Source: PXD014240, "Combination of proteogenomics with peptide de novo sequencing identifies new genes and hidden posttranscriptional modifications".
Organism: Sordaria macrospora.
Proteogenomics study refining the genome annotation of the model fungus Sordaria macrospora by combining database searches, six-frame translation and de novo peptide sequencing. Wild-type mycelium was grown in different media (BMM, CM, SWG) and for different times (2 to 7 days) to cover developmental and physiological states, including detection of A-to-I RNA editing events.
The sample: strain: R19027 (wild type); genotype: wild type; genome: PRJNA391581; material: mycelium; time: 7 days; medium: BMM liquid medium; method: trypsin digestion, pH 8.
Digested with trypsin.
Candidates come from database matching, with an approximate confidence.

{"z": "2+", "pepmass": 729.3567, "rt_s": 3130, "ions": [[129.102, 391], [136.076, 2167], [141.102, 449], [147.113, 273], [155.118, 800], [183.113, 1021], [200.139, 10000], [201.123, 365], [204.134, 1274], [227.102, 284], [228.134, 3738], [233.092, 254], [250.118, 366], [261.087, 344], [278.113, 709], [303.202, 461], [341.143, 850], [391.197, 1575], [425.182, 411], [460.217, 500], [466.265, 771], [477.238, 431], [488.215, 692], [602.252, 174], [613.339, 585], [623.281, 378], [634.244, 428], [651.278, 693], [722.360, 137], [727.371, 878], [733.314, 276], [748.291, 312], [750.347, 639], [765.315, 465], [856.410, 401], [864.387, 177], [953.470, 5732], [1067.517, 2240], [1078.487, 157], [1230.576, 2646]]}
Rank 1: NIYNPENFYVGK
Reliability: 99%
Mass error: +0.1 ppm; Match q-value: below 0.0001; Source protein: Tubulin gamma chain (SMACR_06124, A0A8S9A4Q2); Residues: 84-95; Organism: Sordaria macrospora; Neutral mass: 1456.699 Da; Stretches of unproven order: N1-I2
Labelled peaks: 129.102: y1-H2O; 136.076: imm Y; 147.113: y1; 200.139: a2; 204.134: y2; 227.102: internal PE; 228.134: b2; 250.118: internal YN-CO; 278.113: internal YN; 303.202: y3; 341.143: internal NPE; 391.197: b3; 425.182: internal NFY; 466.265: y4; 477.238: y8^2+; 488.215: b4-NH3; 613.339: y5; 651.278: internal PENFY; 727.371: y6; 750.347: internal PENFYV; 856.410: y7; 953.470: y8; 1067.517: y9; 1230.576: y10